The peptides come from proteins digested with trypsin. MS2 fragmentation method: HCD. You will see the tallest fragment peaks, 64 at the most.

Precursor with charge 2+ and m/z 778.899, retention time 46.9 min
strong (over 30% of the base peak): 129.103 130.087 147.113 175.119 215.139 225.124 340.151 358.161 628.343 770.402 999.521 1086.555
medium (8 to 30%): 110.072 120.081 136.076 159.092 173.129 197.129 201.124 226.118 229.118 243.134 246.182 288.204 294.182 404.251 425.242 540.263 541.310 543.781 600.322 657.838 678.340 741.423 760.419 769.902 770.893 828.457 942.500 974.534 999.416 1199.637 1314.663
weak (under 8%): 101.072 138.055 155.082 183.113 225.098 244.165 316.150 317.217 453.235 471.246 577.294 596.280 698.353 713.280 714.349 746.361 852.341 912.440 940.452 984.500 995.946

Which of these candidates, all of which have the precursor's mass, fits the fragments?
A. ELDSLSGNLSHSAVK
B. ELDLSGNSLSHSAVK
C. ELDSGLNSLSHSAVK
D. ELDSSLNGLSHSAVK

It is B, ELDLSGNSLSHSAVK. The matched b and y ions number 14 for A, 19 for B, 15 for C and 13 for D.

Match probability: 99%
Peak labels: y_1 at 147.113; y_2 at 246.182; y_3 at 317.217; y_4 at 404.251; y_5 at 541.310; y_6 at 628.343; y_7 at 741.423; y_8 at 828.457; y_9 at 942.500; y_10 at 999.521; y_11 at 1086.555; y_11²⁺ at 543.781; y_12 at 1199.637; y_12²⁺ at 600.322; y_13 at 1314.663; y_13²⁺ at 657.838; b_2 at 243.134; b_3 at 358.161; b_4 at 471.246; y_1-H2O at 129.103; y_1-NH3 at 130.087; b_2-H2O at 225.124; b_3-H2O at 340.151; b_4-H2O at 453.235; b_5-H2O at 540.263; a_2 at 215.139; parent-H2O²⁺ at 769.902; internal-LS-CO at 173.129; internal-LS-H2O at 183.113; internal-LS at 201.124; internal-SH at 225.098; internal-LD at 229.118; internal-DLS at 316.150; imm(H) at 110.072; parent-H2O²⁺ M+1 at 770.402